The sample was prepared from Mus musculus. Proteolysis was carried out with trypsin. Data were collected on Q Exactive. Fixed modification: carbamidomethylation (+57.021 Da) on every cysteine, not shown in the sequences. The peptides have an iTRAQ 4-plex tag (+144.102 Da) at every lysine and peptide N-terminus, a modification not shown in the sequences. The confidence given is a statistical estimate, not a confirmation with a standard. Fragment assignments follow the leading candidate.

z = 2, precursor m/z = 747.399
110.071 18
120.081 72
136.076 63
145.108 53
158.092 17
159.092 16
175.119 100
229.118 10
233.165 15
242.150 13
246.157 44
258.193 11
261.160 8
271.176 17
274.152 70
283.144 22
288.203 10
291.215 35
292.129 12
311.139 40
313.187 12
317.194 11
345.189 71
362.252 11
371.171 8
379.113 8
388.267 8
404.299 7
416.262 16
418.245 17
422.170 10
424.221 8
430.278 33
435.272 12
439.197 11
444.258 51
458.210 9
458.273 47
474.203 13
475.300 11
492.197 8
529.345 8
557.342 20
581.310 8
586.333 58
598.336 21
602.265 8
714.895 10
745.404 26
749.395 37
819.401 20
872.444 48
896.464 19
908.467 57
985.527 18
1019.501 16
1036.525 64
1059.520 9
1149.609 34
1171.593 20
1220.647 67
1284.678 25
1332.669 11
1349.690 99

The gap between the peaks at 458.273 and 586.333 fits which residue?
Observed 128.060, residue mass 128.059, matched to glutamine (Q).

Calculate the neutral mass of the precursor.
The m/z less the proton mass (1.00728), all multiplied by 2, is 1492.783 Da.

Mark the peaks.
175.119  y1
288.203  y2
435.272  y3
598.336  y4
745.404  y5
908.467  y6
1036.525  y7
1149.609  y8
1220.647  y9
274.152  b1
345.189  b2
458.273  b3
586.333  b4
749.395  b5
896.464  b6
1059.520  b7
158.092  y1-NH3
271.176  y2-NH3
418.245  y3-NH3
581.310  y4-NH3
1019.501  y7-NH3
246.157  a1
317.194  a2
430.278  a3
233.165  internal FL-CO
242.150  internal LQ
261.160  internal FL
283.144  internal YF-CO
292.129  internal QY
311.139  internal YF
313.187  internal ALQ
424.221  internal YFL
439.197  internal QYF
458.210  internal FYF
474.203  internal YFY
602.265  internal QYFY
120.081  immonium F
136.076  immonium Y
145.108  tag ion

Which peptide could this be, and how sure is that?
{"EALQYFYFLR": "almost certain, 99%"}